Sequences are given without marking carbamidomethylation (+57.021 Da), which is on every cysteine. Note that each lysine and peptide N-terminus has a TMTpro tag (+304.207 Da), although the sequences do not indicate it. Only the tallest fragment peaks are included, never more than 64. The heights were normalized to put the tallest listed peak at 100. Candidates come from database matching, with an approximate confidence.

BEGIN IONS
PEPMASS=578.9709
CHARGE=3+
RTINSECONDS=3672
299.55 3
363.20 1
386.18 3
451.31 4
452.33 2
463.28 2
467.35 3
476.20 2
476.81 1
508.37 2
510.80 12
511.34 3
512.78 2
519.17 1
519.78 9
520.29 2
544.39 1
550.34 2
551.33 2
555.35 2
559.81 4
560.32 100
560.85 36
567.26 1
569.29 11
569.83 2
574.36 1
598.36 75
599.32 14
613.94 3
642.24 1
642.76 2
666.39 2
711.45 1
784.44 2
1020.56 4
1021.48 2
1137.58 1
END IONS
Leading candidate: TAPFTESVPDPNR - 0.90
Intensity explained: 73%
Bonds covered: 4 of 12
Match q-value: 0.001
Source protein: Homogentisate 1,2-dioxygenase (hmgA, A0A291Q4I3)
Position in protein: 93-105
Precursor neutral mass: 1733.891 Da
Peak identities: 386.18 (y_3+); 467.35 (b_6-H2O++); 476.20 (b_6++); 510.80 (b_7-H2O++); 519.78 (b_7++); 560.32 (b_8-H2O++); 569.29 (b_8++); 598.36 (y_5+); 599.32 (y_5+ isotope); 784.44 (y_7+); 1020.56 (b_7-H2O+); 1021.48 (b_7-H2O+ isotope)

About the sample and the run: Sampled organism(s): Streptomyces formicae. Experimental condition: material: whole-cell biomass; medium: SFM agar; time: 5 days growth. Digestion enzyme: trypsin. Data were collected with CID fragmentation on Orbitrap Eclipse. Expect fragment mass errors of up to 0.5 m/z.